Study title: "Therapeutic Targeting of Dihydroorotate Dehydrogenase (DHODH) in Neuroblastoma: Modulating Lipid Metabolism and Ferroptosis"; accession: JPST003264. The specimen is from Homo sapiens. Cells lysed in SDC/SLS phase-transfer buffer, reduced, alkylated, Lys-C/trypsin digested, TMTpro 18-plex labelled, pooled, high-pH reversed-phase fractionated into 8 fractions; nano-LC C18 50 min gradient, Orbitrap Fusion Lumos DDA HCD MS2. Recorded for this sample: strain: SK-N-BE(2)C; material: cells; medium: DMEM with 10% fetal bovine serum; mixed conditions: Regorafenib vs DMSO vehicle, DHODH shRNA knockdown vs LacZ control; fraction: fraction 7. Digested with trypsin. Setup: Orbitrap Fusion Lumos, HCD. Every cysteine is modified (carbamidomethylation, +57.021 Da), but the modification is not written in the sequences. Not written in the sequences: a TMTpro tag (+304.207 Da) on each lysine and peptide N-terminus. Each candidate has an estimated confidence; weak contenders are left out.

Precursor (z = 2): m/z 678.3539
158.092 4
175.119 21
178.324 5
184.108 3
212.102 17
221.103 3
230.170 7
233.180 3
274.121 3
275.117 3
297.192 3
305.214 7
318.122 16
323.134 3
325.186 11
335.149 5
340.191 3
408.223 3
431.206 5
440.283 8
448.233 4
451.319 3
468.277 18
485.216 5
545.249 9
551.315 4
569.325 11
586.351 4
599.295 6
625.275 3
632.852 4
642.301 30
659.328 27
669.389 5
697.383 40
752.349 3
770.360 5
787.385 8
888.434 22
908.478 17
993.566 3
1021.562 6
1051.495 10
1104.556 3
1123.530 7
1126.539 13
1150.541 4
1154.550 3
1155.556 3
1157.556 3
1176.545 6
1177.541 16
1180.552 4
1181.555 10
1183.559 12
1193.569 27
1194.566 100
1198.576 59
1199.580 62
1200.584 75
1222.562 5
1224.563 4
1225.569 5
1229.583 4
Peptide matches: {"YTQPNICR": 0.99}
Molecular formula: C52[13C]7H95N15[15N]2O17S
Precursor error: -4.1 ppm
Organism: Homo sapiens
Residues whose order the peaks leave open: P4-N5
What each peak is:
175.119 y1
335.149 y2
448.233 y3
659.328 y5
787.385 y6
888.434 y7
468.277 b1
569.325 b2
697.383 b3
908.478 b5
1021.562 b6
158.092 y1-NH3
318.122 y2-NH3
431.206 y3-NH3
545.249 y4-NH3
642.301 y5-NH3
770.360 y6-NH3
551.315 b2-H2O
440.283 a1
669.389 a3
993.566 a6
325.186 internal PNI
485.216 internal PNIC
305.214 intact tag